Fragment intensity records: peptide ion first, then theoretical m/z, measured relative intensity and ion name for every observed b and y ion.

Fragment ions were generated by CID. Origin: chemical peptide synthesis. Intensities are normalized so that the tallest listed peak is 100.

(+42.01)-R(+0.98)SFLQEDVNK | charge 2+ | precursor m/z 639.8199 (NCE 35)
200.10(13) "b1"
261.16(18) "y2"
287.14(5) "b2"
360.22(6) "y3"
434.20(10) "b3"
475.25(17) "y4"
496.76(3) "y8 2+"
509.75(6) "b8 2+"
540.27(14) "y9 2+"
547.29(15) "b4"
566.77(3) "b9 2+"
604.29(27) "y5"
675.35(8) "b5"
732.35(30) "y6"
804.39(13) "b6"
845.44(22) "y7"
919.42(9) "b7"
992.50(17) "y8"
1018.48(24) "b8"
1079.54(100) "y9"
1132.53(10) "b9"

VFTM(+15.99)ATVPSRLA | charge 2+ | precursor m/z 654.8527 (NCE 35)
348.19(1) "b3"
359.24(2) "y3"
446.27(2) "y4"
481.26(1) "y9 2+"
495.23(4) "b4"
531.78(15) "y10 2+"
543.32(100) "y5"
553.79(10) "b10 2+"
566.26(14) "b5"
605.32(5) "y11 2+"
610.33(28) "b11 2+"
642.39(11) "y6"
667.31(3) "b6"
743.44(12) "y7"
766.38(22) "b7"
814.48(7) "y8"
950.47(1) "b9"
961.51(2) "y9"
1062.56(4) "y10"
1106.57(2) "b10"

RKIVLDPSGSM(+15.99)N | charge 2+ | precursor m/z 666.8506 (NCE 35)
280.10(2) "y2"
398.29(2) "b3"
424.15(1) "y4"
497.36(6) "b4"
511.18(1) "y5"
527.31(6) "b10 2+"
600.82(17) "b11 2+"
608.23(66) "y6"
610.44(17) "b5"
723.26(8) "y7"
725.47(100) "b6"
822.52(1) "b7"
836.35(3) "y8"
909.55(3) "b8"
935.41(2) "y9"
966.57(4) "b9"
1053.61(4) "b10"

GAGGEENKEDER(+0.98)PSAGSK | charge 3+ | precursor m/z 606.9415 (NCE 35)
243.11(1) "b4"
273.65(9) "y6 2+"
291.17(1) "y3"
352.19(5) "y7 2+"
362.20(1) "y4"
372.15(4) "b5"
416.71(4) "y8 2+"
436.69(2) "b9 2+"
449.24(2) "y5"
474.23(2) "y9 2+"
494.20(9) "b10 2+"
501.19(2) "b6"
546.29(100) "y6"
558.73(35) "b11 2+"
615.24(1) "b7"
637.27(44) "b12 2+"
659.82(9) "y12 2+"
703.37(9) "y7"
724.34(19) "y13 2+"
743.33(2) "b8"
764.83(1) "b15 2+"
788.86(8) "y14 2+"
793.34(1) "b16 2+"
817.37(5) "y15 2+"
832.42(2) "y8"
836.86(13) "b17 2+"
845.88(19) "y16 2+"
872.37(4) "b9"
947.44(1) "y9"
987.40(6) "b10"
1116.44(5) "b11"

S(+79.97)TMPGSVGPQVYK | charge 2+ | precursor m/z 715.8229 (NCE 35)
269.05(3) "b2"
310.18(6) "y2"
400.09(24) "b3"
409.24(3) "y3"
439.24(1) "y8 2+"
516.28(37) "y10 2+"
554.17(2) "b5"
581.80(11) "y11 2+"
632.32(1) "y12 2+"
634.36(5) "y5"
641.20(3) "b6"
691.38(36) "y6"
740.27(2) "b7"
790.45(7) "y7"
797.29(1) "b8"
877.48(3) "y8"
934.50(2) "y9"
1022.40(1) "b10"
1031.55(100) "y10"
1121.47(5) "b11"
1284.53(3) "b12"

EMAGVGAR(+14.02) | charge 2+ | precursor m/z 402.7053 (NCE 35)
189.13(4) "y1"
260.17(4) "y2"
261.09(4) "b2"
272.66(9) "y6 2+"
317.19(100) "y3"
332.13(1) "b3"
416.26(5) "y4"
473.28(9) "y5"
488.22(3) "b5"
544.32(10) "y6"
545.24(2) "b6"

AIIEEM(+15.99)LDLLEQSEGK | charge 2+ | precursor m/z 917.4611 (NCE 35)
298.21(2) "b3"
333.18(6) "y3"
420.21(25) "y4"
427.26(5) "b4"
548.27(30) "y5"
556.30(6) "b5"
639.82(4) "y11 2+"
677.31(100) "y6"
703.33(18) "b6"
704.34(7) "y12 2+"
768.86(5) "y13 2+"
790.39(62) "y7"
816.42(37) "b7"
825.40(48) "y14 2+"
881.94(2) "y15 2+"
903.48(33) "y8"
931.44(20) "b8"
1018.51(73) "y9"
1044.53(54) "b9"
1131.59(34) "y10"
1157.61(58) "b10"
1278.62(27) "y11"
1286.65(27) "b11"
1407.67(23) "y12"
1414.71(22) "b12"
1501.75(9) "b13"
1536.71(17) "y13"
1630.79(7) "b14"
1649.79(3) "y14"
1687.81(4) "b15"

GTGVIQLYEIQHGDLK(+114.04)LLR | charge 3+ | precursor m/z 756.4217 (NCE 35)
288.20(2) "y2"
315.17(10) "b4"
378.76(1) "y5 2+"
401.29(4) "y3"
428.25(6) "b5"
533.31(13) "y8 2+"
556.31(3) "b6"
597.34(4) "y9 2+"
643.42(5) "y4"
653.88(13) "y10 2+"
669.39(10) "b7"
670.35(3) "b12 2+"
698.86(41) "b13 2+"
718.40(26) "y11 2+"
799.94(56) "y12 2+"
832.46(2) "b8"
856.48(77) "y13 2+"
871.54(2) "y6"
920.51(62) "y14 2+"
928.56(5) "y7"
933.99(34) "b16 2+"
961.50(2) "b9"
977.05(100) "y15 2+"
990.53(2) "b17 2+"
1026.58(5) "y16 2+"
1047.07(4) "b18 2+"
1055.09(15) "y17 2+"
1065.62(4) "y8"
1074.58(1) "b10"
1193.67(2) "y9"
1396.72(2) "b13"

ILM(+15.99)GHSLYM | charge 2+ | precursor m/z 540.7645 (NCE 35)
227.18(13) "b2"
313.12(57) "y2"
374.21(4) "b3"
384.71(2) "b7 2+"
426.21(2) "y3"
427.68(5) "y7 2+"
466.24(64) "b8 2+"
484.22(12) "y8 2+"
513.24(35) "y4"
568.29(6) "b5"
650.30(1) "y5"
655.32(5) "b6"
707.32(11) "y6"
768.41(66) "b7"
854.35(43) "y7"
931.47(100) "b8"
967.44(4) "y8"

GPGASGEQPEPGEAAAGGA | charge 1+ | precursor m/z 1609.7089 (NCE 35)
556.24(1) "b7"
684.29(5) "b8"
700.33(55) "y9"
781.35(3) "b9"
910.39(37) "b10"
926.42(100) "y11"
1007.44(2) "b11"
1054.48(10) "y12"
1064.46(3) "b12"
1193.51(22) "b13"
1240.54(5) "y14"
1264.54(18) "b14"
1327.58(8) "y15"
1335.58(29) "b15"
1398.61(2) "y16"
1455.63(17) "y17"
1520.66(38) "b18"
1552.69(4) "y18"

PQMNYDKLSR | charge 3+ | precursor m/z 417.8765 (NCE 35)
175.12(6) "y1"
188.12(1) "y3 2+"
226.12(21) "b2"
252.17(23) "y4 2+"
262.15(21) "y2"
309.68(6) "y5 2+"
357.16(8) "b3"
375.24(57) "y3"
391.21(8) "y6 2+"
439.20(3) "b7 2+"
448.24(7) "y7 2+"
471.20(11) "b4"
495.74(7) "b8 2+"
503.33(22) "y4"
513.76(100) "y8 2+"
539.26(3) "b9 2+"
577.78(59) "y9 2+"
618.36(10) "y5"
634.27(7) "b5"
749.29(13) "b6"
781.42(3) "y6"
877.39(2) "b7"
895.46(3) "y7"

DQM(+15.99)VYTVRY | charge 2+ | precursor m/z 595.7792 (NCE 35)
182.08(2) "y1"
244.09(22) "b2"
338.18(52) "y2"
391.13(37) "b3"
437.25(18) "y3"
474.24(14) "y7 2+"
490.20(42) "b4"
505.24(89) "b8 2+"
538.30(65) "y4"
653.26(23) "b5"
701.36(100) "y5"
754.31(8) "b6"
800.43(42) "y6"
853.38(10) "b7"
947.47(38) "y7"
1009.48(4) "b8"